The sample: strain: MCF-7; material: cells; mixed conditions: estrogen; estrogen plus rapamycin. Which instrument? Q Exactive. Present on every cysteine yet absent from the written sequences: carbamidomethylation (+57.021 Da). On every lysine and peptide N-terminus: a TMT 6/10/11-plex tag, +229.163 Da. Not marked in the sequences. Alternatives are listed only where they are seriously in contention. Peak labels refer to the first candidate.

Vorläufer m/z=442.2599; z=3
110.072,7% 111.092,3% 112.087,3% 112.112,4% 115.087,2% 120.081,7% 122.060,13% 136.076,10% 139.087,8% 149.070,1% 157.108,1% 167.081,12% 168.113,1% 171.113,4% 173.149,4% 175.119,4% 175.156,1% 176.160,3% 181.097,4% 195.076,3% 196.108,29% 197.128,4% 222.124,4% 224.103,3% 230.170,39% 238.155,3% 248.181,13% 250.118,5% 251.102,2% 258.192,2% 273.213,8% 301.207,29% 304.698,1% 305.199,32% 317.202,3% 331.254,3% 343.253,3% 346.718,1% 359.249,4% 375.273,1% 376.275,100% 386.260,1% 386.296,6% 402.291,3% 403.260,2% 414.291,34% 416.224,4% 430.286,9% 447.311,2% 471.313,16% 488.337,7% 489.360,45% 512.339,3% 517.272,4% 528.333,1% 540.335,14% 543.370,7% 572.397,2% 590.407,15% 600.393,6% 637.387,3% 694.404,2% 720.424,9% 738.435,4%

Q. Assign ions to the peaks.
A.
171.113 → internal LG
230.170 → intact tag
273.213 → a1
301.207 → b1
359.249 → y1-17
376.275 → y1
386.296 → a2
414.291 → b2
471.313 → b3
489.360 → y2
540.335 → b4-98
572.397 → y3-18
590.407 → y3
637.387 → b5-98
738.435 → b6-98

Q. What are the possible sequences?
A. ALGS(ph)PTLK (confidence 0.99)

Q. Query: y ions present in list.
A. y1, y2 and y3.

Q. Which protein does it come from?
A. Protein FAM110B (FAM110B, Q8TC76), residues 92 to 99.

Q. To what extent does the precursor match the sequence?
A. The calculated value is m/z 442.2596, and the resulting error is +0.7 ppm.